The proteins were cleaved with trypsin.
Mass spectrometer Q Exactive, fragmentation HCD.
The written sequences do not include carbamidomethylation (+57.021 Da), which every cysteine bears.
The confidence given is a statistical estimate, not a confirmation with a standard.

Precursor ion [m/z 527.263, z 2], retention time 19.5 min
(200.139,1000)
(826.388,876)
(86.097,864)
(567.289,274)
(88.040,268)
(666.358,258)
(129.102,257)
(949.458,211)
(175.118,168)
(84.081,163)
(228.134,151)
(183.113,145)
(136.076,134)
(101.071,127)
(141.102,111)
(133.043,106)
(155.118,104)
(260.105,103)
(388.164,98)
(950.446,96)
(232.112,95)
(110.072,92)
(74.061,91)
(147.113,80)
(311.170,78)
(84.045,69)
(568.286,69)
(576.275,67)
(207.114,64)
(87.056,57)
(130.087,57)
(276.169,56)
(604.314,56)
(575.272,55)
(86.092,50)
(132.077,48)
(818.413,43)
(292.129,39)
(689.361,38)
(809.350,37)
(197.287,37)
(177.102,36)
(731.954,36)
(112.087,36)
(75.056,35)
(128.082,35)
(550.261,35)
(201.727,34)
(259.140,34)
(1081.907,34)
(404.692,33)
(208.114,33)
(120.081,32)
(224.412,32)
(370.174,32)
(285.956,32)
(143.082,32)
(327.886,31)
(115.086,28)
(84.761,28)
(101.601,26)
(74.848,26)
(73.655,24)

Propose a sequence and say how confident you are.
NICVYQTR
Confidence: 99%

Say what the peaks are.
74.061 [T immonium], 84.045 [Q-NH3 immonium], 86.097 [L/I immonium], 87.056 [a1+], 101.071 [Q immonium], 112.087 [R-NH3 immonium], 133.043 [C(cam) immonium], 136.076 [Y immonium], 175.118 [y1+], 200.139 [a2+], 228.134 [b2+], 232.112 [int(CV-CO)], 259.140 [y2-NH3+], 260.105 [int(CV)], 276.169 [y2+], 292.129 [int(YQ)], 388.164 [b3+], 404.692 [y6-H2O++], 550.261 [y4-NH3+], 567.289 [y4+], 666.358 [y5+], 826.388 [y6+]

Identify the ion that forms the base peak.
The ion at m/z 200.139 is a2+, corresponding to the first 2 residues (NI), charge 1+, minus CO.